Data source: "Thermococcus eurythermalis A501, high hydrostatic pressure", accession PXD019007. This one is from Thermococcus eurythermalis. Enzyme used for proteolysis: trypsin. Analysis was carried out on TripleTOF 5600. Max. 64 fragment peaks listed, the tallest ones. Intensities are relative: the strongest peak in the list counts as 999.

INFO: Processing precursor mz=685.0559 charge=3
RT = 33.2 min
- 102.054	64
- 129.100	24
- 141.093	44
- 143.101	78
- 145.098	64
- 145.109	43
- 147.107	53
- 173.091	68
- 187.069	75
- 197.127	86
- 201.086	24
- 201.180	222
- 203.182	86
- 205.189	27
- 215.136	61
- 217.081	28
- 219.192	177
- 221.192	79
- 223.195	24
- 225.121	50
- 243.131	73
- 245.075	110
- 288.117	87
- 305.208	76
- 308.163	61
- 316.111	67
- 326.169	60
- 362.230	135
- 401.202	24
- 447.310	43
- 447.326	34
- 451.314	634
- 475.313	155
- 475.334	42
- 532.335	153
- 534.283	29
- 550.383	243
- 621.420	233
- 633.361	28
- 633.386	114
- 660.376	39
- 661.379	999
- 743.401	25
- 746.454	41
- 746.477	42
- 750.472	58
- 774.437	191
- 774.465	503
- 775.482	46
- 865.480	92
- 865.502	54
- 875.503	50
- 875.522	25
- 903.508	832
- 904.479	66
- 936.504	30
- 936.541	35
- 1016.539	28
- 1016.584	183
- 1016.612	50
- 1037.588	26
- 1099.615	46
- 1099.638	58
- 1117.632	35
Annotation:
- 451.314: y1
- 550.383: y2
- 621.420: y3
- 750.472: y4
- 865.502: y5
- 936.541: y6
- 1037.588: y7
- 362.230: b1
- 475.313: b2
- 532.335: b3
- 661.379: b4
- 774.465: b5
- 903.508: b6
- 1016.584: b7
- 1117.632: b8
- 1099.638: b8-H2O
- 447.326: a2
- 633.386: a4
- 875.503: a6
- 145.098: internal-TA-CO
- 173.091: internal-TA
- 187.069: internal-GE
- 197.127: internal-LT-H2O
- 201.086: internal-EA
- 215.136: internal-LT
- 217.081: internal-DE-CO
- 225.121: internal-EI-H2O
- 243.131: internal-EI
- 245.075: internal-DE
- 288.117: internal-TAD
- 316.111: internal-ADE
- 401.202: internal-LTAD
- 102.054: E immonium
Leading candidate: [iTRAQ8plex]-GLGEIELTADEAVK[iTRAQ8plex] (prob. 0.99)
Mods: an iTRAQ 8-plex tag on the N-terminus and an iTRAQ 8-plex tag on K14; Elemental formula: C76[13C]14H153N21[15N]2O30; Mass error: -5.1 ppm; Organism: Thermococcus eurythermalis; Neutral mass: 2052.146 Da